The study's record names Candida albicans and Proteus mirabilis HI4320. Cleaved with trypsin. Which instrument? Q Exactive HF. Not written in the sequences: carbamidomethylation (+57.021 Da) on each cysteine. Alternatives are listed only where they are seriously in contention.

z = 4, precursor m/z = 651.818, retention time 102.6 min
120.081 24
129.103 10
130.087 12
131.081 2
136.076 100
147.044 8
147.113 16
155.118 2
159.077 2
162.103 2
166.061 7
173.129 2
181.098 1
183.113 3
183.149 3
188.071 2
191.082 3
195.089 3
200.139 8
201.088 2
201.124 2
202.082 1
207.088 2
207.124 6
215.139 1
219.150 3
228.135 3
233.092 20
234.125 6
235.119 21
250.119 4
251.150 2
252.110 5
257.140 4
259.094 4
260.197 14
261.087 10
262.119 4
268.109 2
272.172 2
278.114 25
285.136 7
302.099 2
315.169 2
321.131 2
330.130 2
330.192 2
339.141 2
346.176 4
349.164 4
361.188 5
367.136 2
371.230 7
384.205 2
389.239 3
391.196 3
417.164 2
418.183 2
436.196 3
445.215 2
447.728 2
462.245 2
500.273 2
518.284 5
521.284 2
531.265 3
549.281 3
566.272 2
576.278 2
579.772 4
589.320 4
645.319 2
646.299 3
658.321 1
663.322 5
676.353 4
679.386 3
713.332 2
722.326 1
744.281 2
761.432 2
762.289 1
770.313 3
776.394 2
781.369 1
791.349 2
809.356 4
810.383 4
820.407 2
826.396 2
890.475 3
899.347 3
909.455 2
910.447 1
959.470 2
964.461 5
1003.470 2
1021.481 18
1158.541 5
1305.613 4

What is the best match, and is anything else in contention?
1. YNLPHNSLNFVFHGGSGSSAEEIK | high, 99%

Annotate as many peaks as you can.
imm F 120.081, y1-H2O 129.103, y1-NH3 130.087, internal-SA-CO 131.081, imm Y 136.076, y1 147.113, internal-SA 159.077, internal-SL-CO 173.129, internal-SL-H2O 183.113, internal-HG 195.089, internal-NL-CO 200.139, internal-AE 201.088, internal-SL 201.124, internal-NS 202.082, internal-PH-CO 207.124, internal-NL 228.135, internal-NF-CO 234.125, internal-PH 235.119, a2 250.119, internal-HN 252.110, internal-FH-CO 257.140, internal-EE 259.094, y2 260.197, b2-NH3 261.087, internal-NF 262.119, b2 278.114, internal-FH 285.136, internal-NSL 315.169, internal-HNS-H2O 321.131, internal-AEE 330.130, internal-HNS 339.141, internal-PHN 349.164, internal-NFV 361.188, y3-H2O 371.230, internal-VFH 384.205, y3 389.239, b3 391.196, internal-SAEE 417.164, internal-PHNS 436.196, y9-H2O^2+ 445.215, internal-NLPH 462.245, y4-H2O 500.273, y4 518.284, internal-PHNSL 549.281, y12^2+ 579.772, y5 589.320, internal-PHNSLN 663.322, y6 676.353, b6-NH3 722.326, y22^3+ 776.394, b7-NH3 809.356, y8 820.407, y10 964.461, y11-H2O 1003.470, y11 1021.481, y12 1158.541, y13 1305.613

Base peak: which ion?
The signal at m/z 136.076 is annotated imm Y: the immonium ion of tyrosine.

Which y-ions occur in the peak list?
y1, y2, y3, y4, y5, y6, y8, y10, y11, y12, y13 and y22.

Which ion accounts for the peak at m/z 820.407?
At m/z 820.407 the ion is y8, which denotes the last 8 residues (GSSAEEIK), charge 1+.